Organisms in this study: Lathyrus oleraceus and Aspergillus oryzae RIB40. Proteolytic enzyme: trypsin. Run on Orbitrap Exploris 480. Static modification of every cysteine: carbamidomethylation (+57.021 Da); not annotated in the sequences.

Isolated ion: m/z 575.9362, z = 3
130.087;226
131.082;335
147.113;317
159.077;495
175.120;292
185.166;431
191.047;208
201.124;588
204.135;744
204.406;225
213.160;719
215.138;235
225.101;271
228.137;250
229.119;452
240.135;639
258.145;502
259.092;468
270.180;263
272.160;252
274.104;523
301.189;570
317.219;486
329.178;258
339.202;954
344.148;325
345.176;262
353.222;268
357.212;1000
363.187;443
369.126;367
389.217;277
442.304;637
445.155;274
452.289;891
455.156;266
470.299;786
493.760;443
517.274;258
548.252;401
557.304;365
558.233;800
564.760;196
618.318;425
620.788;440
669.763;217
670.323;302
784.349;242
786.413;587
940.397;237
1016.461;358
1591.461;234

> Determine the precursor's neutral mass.
1724.787 Da, calculated as (m/z − 1.00728) × 3.

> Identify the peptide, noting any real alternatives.
TGDLVSHDDPATQVDR (prob. 0.99)

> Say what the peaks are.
{"a2": 131.08, "b2": 159.08, "y1": 175.12, "b3": 274.10, "y6++": 345.18, "y3": 389.22, "internal SHDD": 455.16, "y4": 517.27, "y5": 618.32, "y11++": 620.79, "y12++": 670.32, "y7": 786.41, "b9": 940.40, "y9": 1016.46}